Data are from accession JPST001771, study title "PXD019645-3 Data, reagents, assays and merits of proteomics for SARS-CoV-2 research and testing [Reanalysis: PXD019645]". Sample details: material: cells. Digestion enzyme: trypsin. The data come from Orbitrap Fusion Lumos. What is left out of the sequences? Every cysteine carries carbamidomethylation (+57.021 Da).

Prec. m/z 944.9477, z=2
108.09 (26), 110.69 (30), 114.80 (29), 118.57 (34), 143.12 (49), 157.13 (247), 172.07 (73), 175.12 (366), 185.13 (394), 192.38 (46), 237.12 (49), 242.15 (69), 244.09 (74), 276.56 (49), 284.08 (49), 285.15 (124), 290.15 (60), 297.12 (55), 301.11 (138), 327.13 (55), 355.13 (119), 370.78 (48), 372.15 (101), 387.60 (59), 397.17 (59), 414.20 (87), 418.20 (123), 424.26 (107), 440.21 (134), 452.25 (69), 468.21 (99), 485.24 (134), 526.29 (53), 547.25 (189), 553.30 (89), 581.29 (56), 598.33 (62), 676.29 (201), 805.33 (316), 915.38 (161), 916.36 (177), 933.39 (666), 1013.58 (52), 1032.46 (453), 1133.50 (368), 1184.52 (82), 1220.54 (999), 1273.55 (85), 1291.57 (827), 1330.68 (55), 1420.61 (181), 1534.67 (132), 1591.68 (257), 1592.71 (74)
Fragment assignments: [(175.12, "y1"), (290.15, "y2"), (418.20, "y3"), (547.25, "y4"), (676.29, "y5"), (805.33, "y6"), (933.39, "y7"), (1032.46, "y8"), (1133.50, "y9"), (1220.54, "y10"), (1291.57, "y11"), (1420.61, "y12"), (1534.67, "y13"), (1591.68, "y14"), (185.13, "b2"), (915.38, "y7-H2O"), (916.36, "y7-NH3"), (452.25, "b5-NH3"), (581.29, "b6-NH3"), (157.13, "a2"), (172.07, "int GN"), (242.15, "int ALG"), (244.09, "int NE"), (285.15, "int LGN"), (301.11, "int GNE"), (372.15, "int GNEA"), (414.20, "int LGNE")]
Assignment: IALGNEASTVQEEEQDR
Chance of being right: 0.99
Mods: none
Mass error: -0.1 ppm
Bonds covered: 15 of 16
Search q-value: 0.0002
Measured neutral mass: 1887.881 Da
Stretches of unproven order: I1-A2